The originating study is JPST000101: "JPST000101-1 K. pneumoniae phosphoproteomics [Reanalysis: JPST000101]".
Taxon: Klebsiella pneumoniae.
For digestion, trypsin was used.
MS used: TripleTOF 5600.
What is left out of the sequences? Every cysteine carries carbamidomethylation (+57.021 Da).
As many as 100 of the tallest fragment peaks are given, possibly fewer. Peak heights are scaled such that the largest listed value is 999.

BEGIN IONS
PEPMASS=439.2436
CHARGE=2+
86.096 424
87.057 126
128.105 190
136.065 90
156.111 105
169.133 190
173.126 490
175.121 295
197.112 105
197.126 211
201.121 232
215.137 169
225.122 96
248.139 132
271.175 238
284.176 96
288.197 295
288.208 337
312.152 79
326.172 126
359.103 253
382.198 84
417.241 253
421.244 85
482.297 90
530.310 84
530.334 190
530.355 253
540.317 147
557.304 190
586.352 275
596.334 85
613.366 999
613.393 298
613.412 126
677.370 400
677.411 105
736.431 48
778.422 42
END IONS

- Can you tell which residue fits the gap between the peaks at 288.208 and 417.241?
  The spacing of 129.033 matches glutamate (E), whose residue mass is 129.043.

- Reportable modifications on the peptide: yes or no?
  Reportable modification: yes; oxidation on M3.

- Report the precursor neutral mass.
  876.473 Da, obtained as 2 × (m/z − 1.00728).

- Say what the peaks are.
  y1 +R = 175.121 | y2 +I = 288.208 | y3 +E = 417.241 | y4 +I = 530.334 | y5 +M[+15.9949] = 677.370 | b2 +SI = 201.121 | y2-NH3 = 271.175 | a2 = 173.126 | immonium L/I = 86.096

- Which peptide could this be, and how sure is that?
  SIM[+15.9949]IEIR
Certainty: 99%

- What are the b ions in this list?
  b2.

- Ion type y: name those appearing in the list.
  y1, y2, y3, y4 and y5.

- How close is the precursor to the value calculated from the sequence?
  m/z calculated: 439.2442. Resulting error: -1.4 ppm.